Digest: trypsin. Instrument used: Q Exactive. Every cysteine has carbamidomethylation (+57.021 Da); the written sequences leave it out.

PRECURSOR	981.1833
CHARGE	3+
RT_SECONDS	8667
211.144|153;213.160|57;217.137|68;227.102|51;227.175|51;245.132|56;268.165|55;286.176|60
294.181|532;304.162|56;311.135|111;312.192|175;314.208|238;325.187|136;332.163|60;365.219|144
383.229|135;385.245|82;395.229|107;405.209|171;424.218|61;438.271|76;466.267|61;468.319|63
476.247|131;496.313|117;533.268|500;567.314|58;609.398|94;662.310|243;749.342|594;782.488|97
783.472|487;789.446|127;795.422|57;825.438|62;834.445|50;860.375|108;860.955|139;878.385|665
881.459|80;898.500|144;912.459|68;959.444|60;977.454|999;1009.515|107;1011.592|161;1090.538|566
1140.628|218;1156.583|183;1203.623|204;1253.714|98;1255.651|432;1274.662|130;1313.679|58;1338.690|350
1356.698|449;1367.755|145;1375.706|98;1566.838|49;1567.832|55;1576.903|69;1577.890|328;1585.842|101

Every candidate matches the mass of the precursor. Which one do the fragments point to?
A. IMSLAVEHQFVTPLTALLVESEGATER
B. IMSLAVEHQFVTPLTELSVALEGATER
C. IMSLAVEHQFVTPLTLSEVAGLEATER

Selected: A, IMSLAVEHQFVTPLTALLVESEGATER. A count of matched b and y ions gives 23 for A, 18 for B and 15 for C.

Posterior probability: 99%
Peaks accounted for:
304.162  y2 +ER
405.209  y3 +T
476.247  y4 +A
533.268  y5 +G
662.310  y6 +E
749.342  y7 +S
878.385  y8 +E
977.454  y9 +V
1090.538  y10 +L
1203.623  y11 +L
1274.662  y12 +A
1375.706  y13 +T
1585.842  y15 +PL
245.132  b2 +IM
332.163  b3 +S
881.459  b8
1009.515  b9 +Q
1156.583  b10 +F
1255.651  b11 +V
1356.698  b12 +T
1566.838  b14 +PL
834.445  b15(2+) +T
1140.628  b21(2+)
860.375  y8-H2O
959.444  y9-H2O
1567.832  y15-H2O
1338.690  b12-H2O
825.438  b15-H2O(2+)
860.955  b16-H2O(2+)
217.137  a2
211.144  int PL
213.160  int LV
227.175  int LL
268.165  int LTA-H2O
286.176  int LTA
294.181  int TPL-H2O
312.192  int TPL
383.229  int PLTA
496.313  int PLTAL
609.398  int PLTALL